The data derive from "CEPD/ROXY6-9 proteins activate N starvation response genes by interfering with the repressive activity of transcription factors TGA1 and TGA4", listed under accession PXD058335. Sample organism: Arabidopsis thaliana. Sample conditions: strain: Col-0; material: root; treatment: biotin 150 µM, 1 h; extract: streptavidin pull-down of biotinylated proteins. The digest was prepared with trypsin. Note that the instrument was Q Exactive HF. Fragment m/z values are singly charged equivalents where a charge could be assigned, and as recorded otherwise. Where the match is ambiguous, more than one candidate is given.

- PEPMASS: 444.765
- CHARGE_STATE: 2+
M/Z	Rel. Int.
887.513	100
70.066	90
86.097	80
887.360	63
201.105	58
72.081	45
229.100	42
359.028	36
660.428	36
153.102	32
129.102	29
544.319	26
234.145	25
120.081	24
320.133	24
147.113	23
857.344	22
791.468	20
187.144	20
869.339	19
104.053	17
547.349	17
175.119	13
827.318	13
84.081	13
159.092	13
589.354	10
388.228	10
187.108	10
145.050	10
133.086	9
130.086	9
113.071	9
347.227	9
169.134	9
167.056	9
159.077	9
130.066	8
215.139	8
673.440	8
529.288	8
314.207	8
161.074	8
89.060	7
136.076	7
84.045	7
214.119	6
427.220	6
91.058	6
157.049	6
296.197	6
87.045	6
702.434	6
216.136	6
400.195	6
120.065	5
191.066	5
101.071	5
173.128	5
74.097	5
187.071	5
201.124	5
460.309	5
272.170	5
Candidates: {"PMISLLSK": "99%"}
Chemical formula: C40H73N9O11S | Share of listed intensity explained: 42% | Bond coverage: 7 of 7 | Measured neutral mass: 887.515 Da
Peaks accounted for:
ion	m/z
y1	147.113
y2	234.145
y3	347.227
y4	460.309
y5	547.349
y6	660.428
y7	791.468
b2	229.100
y1-H2O	129.102
y1-NH3	130.086
y2-H2O	216.136
a2	201.105
internal-ISL-H2O	296.197
internal-ISL	314.207
imm(P)	70.066
imm(K-NH3)	84.081
imm(L/I)	86.097
imm(M)	104.053